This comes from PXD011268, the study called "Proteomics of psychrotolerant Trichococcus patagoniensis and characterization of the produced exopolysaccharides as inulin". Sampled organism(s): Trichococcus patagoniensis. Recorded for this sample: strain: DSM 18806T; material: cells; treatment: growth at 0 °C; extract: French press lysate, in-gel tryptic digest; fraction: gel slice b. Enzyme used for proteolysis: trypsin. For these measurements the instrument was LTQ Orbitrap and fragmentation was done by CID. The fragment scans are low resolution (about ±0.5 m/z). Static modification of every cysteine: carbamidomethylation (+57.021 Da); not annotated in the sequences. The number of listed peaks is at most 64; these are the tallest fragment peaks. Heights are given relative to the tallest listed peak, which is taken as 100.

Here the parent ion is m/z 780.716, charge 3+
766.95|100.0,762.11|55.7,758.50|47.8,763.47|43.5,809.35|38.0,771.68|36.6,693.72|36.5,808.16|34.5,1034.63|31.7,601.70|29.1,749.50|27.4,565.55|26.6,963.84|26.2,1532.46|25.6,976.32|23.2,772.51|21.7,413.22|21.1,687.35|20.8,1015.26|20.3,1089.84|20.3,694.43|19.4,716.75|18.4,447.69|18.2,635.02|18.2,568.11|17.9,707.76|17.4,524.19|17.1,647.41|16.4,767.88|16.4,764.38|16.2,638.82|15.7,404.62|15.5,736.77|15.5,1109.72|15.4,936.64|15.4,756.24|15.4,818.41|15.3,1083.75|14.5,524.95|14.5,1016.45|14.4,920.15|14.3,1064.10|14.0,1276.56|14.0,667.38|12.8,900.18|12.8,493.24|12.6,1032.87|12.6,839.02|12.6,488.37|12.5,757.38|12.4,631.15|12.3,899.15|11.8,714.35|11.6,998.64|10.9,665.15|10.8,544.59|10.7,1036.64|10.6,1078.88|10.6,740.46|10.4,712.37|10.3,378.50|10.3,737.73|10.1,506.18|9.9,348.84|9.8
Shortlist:
1. KMQQNQEQNFQQPPAPEAAR, 0.90
Molecular formula: C98H154N32O33S
Explained intensity: 23%
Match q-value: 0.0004
Protein match: ATP-dependent Clp protease ATP-binding subunit ClpE (C8U37_10190, A0A2T5IR01)
Position in protein: 68-87
Protein's organism: Trichococcus patagoniensis
Observed mass: 2339.126 Da
Annotation:
766.95|100.0 b12++,762.11|55.7 unknown,758.50|47.8 unknown,763.47|43.5 unknown,809.35|38.0 unknown,771.68|36.6 unknown,693.72|36.5 b11-H2O++,808.16|34.5 y8,1034.63|31.7 unknown,601.70|29.1 unknown,749.50|27.4 unknown,565.55|26.6 unknown,963.84|26.2 unknown,1532.46|25.6 b12,976.32|23.2 unknown,772.51|21.7 unknown,413.22|21.1 unknown,687.35|20.8 unknown,1015.26|20.3 b8,1089.84|20.3 unknown,694.43|19.4 unknown,716.75|18.4 unknown,447.69|18.2 unknown,635.02|18.2 unknown,568.11|17.9 unknown,707.76|17.4 unknown,524.19|17.1 unknown,647.41|16.4 unknown,767.88|16.4 unknown,764.38|16.2 unknown,638.82|15.7 b10++,404.62|15.5 y8++,736.77|15.5 unknown,1109.72|15.4 unknown,936.64|15.4 unknown,756.24|15.4 unknown,818.41|15.3 unknown,1083.75|14.5 b19++,524.95|14.5 unknown,1016.45|14.4 b8 isotope,920.15|14.3 unknown,1064.10|14.0 unknown,1276.56|14.0 b10,667.38|12.8 unknown,900.18|12.8 unknown,493.24|12.6 unknown,1032.87|12.6 unknown,839.02|12.6 unknown,488.37|12.5 unknown,757.38|12.4 unknown,631.15|12.3 unknown,899.15|11.8 b15++,714.35|11.6 unknown,998.64|10.9 unknown,665.15|10.8 unknown,544.59|10.7 unknown,1036.64|10.6 unknown,1078.88|10.6 unknown,740.46|10.4 unknown,712.37|10.3 unknown,378.50|10.3 unknown,737.73|10.1 unknown,506.18|9.9 unknown,348.84|9.8 unknown